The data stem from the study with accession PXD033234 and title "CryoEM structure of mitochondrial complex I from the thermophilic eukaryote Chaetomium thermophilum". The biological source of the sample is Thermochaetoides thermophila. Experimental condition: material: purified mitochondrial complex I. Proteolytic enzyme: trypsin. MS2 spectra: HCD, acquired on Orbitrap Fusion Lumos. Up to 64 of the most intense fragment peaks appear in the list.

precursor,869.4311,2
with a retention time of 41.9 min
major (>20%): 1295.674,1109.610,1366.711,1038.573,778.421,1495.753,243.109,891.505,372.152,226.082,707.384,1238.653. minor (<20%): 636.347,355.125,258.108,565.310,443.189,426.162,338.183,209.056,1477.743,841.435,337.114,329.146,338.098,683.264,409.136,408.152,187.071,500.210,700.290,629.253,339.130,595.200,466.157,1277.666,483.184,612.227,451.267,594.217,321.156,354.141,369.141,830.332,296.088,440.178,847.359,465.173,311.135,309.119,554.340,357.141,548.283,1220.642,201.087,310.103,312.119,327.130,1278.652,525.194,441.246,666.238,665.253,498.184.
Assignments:
| m/z | ion |
|---|---|
| 338.183 | y2 +YR |
| 451.267 | y3 +I |
| 565.310 | y4 +N |
| 636.347 | y5 +A |
| 707.384 | y6 +A |
| 778.421 | y7 +A |
| 891.505 | y8 +I |
| 1038.573 | y9 +F |
| 1109.610 | y10 +A |
| 1238.653 | y11 +E |
| 1295.674 | y12 +G |
| 1366.711 | y13 +A |
| 1495.753 | y14 +E |
| 243.109 | b2 +NQ |
| 372.152 | b3 +E |
| 443.189 | b4 +A |
| 500.210 | b5 +G |
| 629.253 | b6 +E |
| 700.290 | b7 +A |
| 847.359 | b8 +F |
| 321.156 | y2-NH3 |
| 548.283 | y4-NH3 |
| 1220.642 | y11-H2O |
| 1277.666 | y12-H2O |
| 1278.652 | y12-NH3 |
| 1477.743 | y14-H2O |
| 226.082 | b2-NH3 |
| 354.141 | b3-H2O |
| 355.125 | b3-NH3 |
| 426.162 | b4-NH3 |
| 483.184 | b5-NH3 |
| 612.227 | b6-NH3 |
| 683.264 | b7-NH3 |
| 830.332 | b8-NH3 |
| 187.071 | internal-GE |
| 201.087 | internal-EA |
| 258.108 | internal-QE |
| 311.135 | internal-QEA-H2O |
| 329.146 | internal-QEA |
What it could be:
- NQEAGEAFIAAANIYR - secure, 99%
PTMs: none; Elemental formula: C76H116N22O25; Calculated monoisotopic mass: 1736.8482 Da; Explained intensity: 90%; Bond coverage: 13 of 15; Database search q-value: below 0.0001; Protein: Vesicular-fusion protein sec17-like protein (CTHT_0008760, G0S051); Position in protein: 52-67; Precursor neutral mass: 1736.848 Da; Order not shown by the fragments: N1-Q2, Y15-R16